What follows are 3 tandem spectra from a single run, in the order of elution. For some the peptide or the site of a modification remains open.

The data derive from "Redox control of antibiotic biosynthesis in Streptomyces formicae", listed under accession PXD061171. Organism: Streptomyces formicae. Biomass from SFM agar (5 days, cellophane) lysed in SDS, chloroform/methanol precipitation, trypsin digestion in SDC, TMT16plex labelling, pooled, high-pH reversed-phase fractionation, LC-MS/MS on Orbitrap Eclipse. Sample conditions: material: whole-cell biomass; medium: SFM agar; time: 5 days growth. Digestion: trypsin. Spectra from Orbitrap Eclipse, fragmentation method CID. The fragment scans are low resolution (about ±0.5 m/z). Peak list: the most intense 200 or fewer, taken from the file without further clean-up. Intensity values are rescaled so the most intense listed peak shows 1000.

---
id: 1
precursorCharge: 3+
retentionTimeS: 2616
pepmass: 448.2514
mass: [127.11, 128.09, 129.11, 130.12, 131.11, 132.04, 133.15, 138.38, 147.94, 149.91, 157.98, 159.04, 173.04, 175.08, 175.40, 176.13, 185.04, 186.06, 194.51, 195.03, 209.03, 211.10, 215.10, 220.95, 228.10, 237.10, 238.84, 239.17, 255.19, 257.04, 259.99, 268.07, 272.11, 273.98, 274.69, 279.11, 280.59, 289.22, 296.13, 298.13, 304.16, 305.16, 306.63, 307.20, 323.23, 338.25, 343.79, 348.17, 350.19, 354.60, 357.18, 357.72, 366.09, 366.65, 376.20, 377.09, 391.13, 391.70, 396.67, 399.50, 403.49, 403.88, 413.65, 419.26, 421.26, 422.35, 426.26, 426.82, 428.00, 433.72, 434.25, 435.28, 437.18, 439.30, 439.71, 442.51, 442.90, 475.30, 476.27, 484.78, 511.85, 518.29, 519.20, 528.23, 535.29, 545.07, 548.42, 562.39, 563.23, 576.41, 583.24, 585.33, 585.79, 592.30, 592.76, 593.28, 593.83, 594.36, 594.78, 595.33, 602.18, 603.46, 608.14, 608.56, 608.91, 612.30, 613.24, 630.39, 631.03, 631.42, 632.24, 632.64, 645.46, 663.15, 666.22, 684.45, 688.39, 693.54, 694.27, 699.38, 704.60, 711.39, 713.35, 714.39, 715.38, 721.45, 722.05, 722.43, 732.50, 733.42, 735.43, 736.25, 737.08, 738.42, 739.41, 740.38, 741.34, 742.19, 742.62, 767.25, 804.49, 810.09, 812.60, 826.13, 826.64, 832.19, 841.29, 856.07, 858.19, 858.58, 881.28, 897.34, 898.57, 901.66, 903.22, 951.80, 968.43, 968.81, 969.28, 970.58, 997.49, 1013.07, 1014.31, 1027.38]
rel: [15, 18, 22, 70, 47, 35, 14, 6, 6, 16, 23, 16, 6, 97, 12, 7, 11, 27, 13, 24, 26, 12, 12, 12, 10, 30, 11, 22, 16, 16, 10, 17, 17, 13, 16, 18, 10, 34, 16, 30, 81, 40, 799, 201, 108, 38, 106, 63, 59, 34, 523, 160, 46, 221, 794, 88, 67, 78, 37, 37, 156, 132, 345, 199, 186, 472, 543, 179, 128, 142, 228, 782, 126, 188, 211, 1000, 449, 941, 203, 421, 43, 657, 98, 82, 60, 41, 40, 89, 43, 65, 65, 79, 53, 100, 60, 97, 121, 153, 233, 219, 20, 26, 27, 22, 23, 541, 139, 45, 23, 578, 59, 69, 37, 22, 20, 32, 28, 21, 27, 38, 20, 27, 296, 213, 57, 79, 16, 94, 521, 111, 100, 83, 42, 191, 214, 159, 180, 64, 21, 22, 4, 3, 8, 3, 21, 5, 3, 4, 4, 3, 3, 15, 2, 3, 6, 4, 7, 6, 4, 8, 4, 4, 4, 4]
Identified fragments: 175.08: y1 | 306.63: b3^2+ | 366.65: y6^2+ | 528.23: b7^2+ | 594.36: b3-18 | 612.30: b3 | 613.24: b3 isotope
Best match: [+304.2071]-HLGDEAQLR
Probability correct: 30%

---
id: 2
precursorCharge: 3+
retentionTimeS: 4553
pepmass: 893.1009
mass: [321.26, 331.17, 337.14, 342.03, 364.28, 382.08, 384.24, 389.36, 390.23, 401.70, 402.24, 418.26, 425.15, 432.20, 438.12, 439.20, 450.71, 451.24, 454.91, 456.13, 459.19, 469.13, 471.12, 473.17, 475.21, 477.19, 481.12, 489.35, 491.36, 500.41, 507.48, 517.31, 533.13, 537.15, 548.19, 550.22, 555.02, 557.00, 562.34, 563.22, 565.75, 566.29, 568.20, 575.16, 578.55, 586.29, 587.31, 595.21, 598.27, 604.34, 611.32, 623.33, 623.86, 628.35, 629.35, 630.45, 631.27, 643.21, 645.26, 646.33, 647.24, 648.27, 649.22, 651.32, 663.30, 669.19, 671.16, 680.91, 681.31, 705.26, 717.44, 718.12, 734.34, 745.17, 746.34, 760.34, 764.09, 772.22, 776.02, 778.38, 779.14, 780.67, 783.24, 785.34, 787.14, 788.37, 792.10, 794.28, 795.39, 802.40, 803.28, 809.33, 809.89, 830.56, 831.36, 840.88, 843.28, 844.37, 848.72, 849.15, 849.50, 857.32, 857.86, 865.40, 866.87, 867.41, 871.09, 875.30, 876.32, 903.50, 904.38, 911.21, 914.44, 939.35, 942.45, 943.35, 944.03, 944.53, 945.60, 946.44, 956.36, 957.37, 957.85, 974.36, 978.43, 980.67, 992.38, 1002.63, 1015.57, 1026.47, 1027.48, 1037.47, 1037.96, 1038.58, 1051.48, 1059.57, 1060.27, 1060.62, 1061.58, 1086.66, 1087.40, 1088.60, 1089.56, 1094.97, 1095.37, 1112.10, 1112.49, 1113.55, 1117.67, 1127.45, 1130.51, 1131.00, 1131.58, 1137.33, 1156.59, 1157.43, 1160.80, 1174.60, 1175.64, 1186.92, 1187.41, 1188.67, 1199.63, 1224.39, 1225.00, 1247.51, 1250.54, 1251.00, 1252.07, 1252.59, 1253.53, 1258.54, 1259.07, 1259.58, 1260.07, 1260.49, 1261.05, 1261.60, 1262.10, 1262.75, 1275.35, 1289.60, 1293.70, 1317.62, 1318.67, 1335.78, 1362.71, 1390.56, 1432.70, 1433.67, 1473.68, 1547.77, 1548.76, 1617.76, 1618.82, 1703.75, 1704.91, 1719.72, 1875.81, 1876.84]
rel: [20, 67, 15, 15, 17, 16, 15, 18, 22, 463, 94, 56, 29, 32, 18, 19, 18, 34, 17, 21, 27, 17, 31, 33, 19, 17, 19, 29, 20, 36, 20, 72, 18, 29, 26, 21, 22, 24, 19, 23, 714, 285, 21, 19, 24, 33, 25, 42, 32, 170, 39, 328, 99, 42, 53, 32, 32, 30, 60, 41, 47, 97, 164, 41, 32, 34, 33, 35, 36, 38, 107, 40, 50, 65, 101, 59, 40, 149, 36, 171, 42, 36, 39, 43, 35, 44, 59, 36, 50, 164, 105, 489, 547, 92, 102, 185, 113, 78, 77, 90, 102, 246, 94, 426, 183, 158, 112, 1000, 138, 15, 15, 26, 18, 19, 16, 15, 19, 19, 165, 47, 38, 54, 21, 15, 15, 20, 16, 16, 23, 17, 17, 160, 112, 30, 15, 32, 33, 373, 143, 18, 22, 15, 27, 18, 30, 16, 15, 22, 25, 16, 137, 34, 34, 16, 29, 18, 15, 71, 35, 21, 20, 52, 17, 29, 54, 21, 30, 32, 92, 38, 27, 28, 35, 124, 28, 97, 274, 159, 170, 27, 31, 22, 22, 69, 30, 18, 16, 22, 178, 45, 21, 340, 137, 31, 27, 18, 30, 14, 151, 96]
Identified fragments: 331.17: y2 | 401.70: y7^2+ | 418.26: b1 | 489.35: b2 | 517.31: y4 | 565.75: y11^2+ | 604.34: b3 | 623.33: y12^2+ | 628.35: y5-18 | 680.91: y13^2+ | 717.44: b4 | 785.34: y7-17 | 802.40: y7 | 803.28: y7 isotope | 809.33: y16^2+ | 830.56: b5 | 857.86: y17-18^2+ | 866.87: y17^2+ | 945.60: b6 | 946.44: b6 isotope | 1037.47: y20^2+ | 1060.62: b7 | 1061.58: b7 isotope | 1117.67: b8 | 1130.51: y11 or y22^2+ | 1188.67: b9 | 1252.07: b22^2+ | 1317.62: b10 | 1318.67: b10 isotope | 1432.70: b11 | 1433.67: b11 isotope | 1547.77: b12 | 1548.76: b12 isotope | 1617.76: y16 | 1618.82: y16 isotope | 1875.81: b16 | 1876.84: b16 isotope
Best match: [+304.2071]-IADIIDDGAEDDGVGDGVEGERR
Probability correct: 99%
Explained intensity: 38%
Backbone bonds with an ion: 16 of 22
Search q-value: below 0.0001
Protein: Asp23/Gls24 family envelope stress response protein (KY5_6524, A0A291QIY6)
Organism: Streptomyces formicae

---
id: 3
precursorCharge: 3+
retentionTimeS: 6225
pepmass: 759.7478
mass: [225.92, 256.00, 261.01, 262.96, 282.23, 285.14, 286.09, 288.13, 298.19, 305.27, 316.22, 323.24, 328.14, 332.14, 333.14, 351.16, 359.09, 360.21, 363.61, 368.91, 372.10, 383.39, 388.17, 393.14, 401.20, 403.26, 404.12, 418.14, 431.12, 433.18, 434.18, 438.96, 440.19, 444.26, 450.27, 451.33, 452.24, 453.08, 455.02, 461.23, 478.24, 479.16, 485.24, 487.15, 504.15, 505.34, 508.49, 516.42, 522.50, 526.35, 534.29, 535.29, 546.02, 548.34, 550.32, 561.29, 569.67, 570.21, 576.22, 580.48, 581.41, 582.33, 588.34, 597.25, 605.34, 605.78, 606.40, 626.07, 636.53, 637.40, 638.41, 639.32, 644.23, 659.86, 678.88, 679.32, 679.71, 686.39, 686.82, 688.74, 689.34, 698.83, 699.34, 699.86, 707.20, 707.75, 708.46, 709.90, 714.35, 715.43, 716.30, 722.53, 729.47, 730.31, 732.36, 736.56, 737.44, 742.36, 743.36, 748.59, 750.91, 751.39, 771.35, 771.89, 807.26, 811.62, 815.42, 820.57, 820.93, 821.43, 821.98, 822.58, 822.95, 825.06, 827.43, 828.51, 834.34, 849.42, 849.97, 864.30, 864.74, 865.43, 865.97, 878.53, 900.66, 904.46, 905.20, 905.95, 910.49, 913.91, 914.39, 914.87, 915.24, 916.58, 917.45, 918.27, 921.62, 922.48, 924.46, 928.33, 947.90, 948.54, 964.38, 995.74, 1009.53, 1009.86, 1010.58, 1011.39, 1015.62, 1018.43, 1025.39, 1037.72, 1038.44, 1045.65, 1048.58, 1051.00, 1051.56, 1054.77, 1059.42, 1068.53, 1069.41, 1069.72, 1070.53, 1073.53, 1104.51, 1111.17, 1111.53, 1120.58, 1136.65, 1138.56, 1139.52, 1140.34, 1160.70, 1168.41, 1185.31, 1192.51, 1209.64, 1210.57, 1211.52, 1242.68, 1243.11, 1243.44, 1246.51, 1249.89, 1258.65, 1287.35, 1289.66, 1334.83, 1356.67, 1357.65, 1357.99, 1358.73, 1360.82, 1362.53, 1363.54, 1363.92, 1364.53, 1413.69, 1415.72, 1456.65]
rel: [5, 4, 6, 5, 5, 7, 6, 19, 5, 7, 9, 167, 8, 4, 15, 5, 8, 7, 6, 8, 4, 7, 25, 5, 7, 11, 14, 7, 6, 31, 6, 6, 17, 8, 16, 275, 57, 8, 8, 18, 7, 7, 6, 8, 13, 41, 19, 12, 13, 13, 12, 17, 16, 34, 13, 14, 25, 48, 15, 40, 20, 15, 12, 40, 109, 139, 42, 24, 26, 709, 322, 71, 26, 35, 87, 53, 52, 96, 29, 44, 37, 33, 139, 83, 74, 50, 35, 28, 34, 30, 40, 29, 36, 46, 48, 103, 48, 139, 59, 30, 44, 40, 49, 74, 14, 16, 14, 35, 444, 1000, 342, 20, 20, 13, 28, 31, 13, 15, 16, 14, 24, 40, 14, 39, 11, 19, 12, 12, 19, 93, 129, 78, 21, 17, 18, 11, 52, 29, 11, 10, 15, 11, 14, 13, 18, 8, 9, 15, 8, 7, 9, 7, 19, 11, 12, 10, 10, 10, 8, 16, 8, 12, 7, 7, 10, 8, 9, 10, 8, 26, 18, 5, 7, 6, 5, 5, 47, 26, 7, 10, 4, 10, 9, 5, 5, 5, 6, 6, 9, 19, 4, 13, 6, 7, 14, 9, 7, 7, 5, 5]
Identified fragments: 451.33: y1 | 452.24: y1 isotope | 505.34: b7^2+ | 605.78: b9^2+ | 637.40: y2 | 638.41: y2 isotope | 678.88: b10^2+ | 708.46: b4 | 736.56: y3 | 737.44: y3 isotope | 771.35: b12^2+ | 820.93: b13^2+ | 878.53: b6 | 913.91: b14^2+ or y14-18^2+ | 921.62: y5 | 922.48: y5 isotope | 1138.56: b8 | 1139.52: b8 isotope | 1209.64: b9 | 1210.57: b9 isotope
Best match: [+304.2071]-QAGFGLMEAFGQVWK[+304.2071]
Probability correct: 99%
Explained intensity: 34%
Backbone bonds with an ion: 9 of 14
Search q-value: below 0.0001
Protein: Transcriptional regulator, PadR family (KY5_1097c, A0A291Q3Q1)
Organism: Streptomyces formicae